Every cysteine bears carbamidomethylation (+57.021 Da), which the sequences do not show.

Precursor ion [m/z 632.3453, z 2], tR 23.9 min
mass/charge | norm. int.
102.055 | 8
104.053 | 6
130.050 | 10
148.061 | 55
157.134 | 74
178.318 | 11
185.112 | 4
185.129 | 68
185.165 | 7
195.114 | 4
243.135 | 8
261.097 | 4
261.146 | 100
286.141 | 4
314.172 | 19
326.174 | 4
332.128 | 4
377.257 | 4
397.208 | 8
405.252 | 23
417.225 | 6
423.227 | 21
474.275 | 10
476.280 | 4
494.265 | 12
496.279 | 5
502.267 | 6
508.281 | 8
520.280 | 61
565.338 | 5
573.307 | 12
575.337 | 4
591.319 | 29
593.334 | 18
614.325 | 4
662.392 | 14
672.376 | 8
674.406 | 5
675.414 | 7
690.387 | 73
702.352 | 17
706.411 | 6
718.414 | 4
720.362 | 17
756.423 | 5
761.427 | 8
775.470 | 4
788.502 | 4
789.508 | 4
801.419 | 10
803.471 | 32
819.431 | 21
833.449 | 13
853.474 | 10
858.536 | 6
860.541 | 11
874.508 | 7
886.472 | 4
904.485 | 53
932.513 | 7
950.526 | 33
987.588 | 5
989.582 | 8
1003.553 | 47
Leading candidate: AIEPPPLDAVIE
Conf.: high
Modified residues: none; Molecular formula: C58H94N12O19; Explained intensity: 67%; Source protein: ATP-dependent RNA helicase A (DHX9, Q08211); Location: 820-831; Taxon: Homo sapiens; Peptide ends: one end was not made by the enzyme
Identified fragments:
148.061 → y1
261.146 → y2
756.423 → y7
853.474 → y8
950.526 → y9
185.129 → b2
314.172 → b3
508.281 → b5
718.414 → b7
833.449 → b8
904.485 → b9
1003.553 → b10
130.050 → y1-18
243.135 → y2-18
932.513 → y9-18
886.472 → b9-18
157.134 → a2
195.114 → internal-PP
286.141 → internal-DAV
326.174 → internal-PLD
397.208 → internal-PLDA
405.252 → internal-PPPL
423.227 → internal-PPLD
494.265 → internal-PPLDA
496.279 → internal-PLDAV
520.280 → internal-PPPLD
591.319 → internal-PPPLDA
593.334 → internal-PPLDAV
102.055 → immonium E

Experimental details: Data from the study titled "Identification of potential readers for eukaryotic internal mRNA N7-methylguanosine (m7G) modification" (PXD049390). The sample comes from Homo sapiens. The sample: strain: HepG2; material: cell lysate; extract: biotinylated RNA probe streptavidin pull-down; fraction: gel band 02. Protease for the digest: trypsin. MS/MS acquired on Orbitrap Fusion Lumos.